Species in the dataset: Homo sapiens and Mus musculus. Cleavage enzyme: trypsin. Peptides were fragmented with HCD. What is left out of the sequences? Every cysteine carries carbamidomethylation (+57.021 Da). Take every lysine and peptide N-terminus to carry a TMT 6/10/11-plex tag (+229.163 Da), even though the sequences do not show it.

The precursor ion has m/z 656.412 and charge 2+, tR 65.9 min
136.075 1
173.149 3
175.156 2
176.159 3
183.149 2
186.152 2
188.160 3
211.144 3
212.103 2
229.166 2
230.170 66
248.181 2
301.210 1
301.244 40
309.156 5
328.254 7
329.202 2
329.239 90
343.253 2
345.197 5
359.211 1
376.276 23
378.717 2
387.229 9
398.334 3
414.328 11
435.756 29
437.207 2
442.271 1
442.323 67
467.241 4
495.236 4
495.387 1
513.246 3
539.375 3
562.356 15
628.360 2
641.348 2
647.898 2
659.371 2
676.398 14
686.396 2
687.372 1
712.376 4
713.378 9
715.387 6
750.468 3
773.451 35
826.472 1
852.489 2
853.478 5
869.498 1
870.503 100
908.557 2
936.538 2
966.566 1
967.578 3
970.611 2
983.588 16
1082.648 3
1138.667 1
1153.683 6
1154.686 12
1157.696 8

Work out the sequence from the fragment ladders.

Precursor record: m/z 656.412 | charge 2+ | neutral mass 1310.809 Da.

y series, read from the C-terminus, starting from water plus a proton (19.018):
y1 376.276: +357.258 = K(+229.16)
y2 562.356: +186.080 = W
y3 676.398: +114.042 = N
y4 773.451: +97.053 = P
y5 870.503: +97.052 = P
y6 983.588: +113.085 = L/I
From the final y ion to the whole peptide (MH+): 328.23 = V with the terminal +229.16

The b ions, taken from the N-terminus, build up from a proton (1.007):
b1 329.239: +328.232 = V with the terminal +229.16
b2 442.323: +113.084 = L/I
b3 539.375: +97.052 = P
b5 750.468: +211.093 = a gap that fits N + P (order open)
From the final b ion to the full peptide (MH+, water subtracted): 543.34 = a gap that fits K(+229.16) + W (order open)

Peptide matched to the spectrum: VLPPNWK, computed mass 1310.812 Da. The masses do not tell L from I, so that choice is not read from the ladders.

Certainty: confident, 99%
What each peak is:
870.503: y5
329.239: b1
442.323: b2
230.170: cleaved tag
301.244: a1
773.451: y4
435.756: y5 2+
376.276: y1
983.588: y6
562.356: y2
676.398: y3
414.328: a2
387.229: y4 2+
309.156: internal PPN
853.478: y5-NH3
495.236: internal PPNW
539.375: b3
750.468: b5
211.144: internal LP
212.103: internal PN
378.717: y4-NH3 2+
647.898: parent-NH3 2+
659.371: y3-NH3
183.149: internal LP-CO
966.566: y6-NH3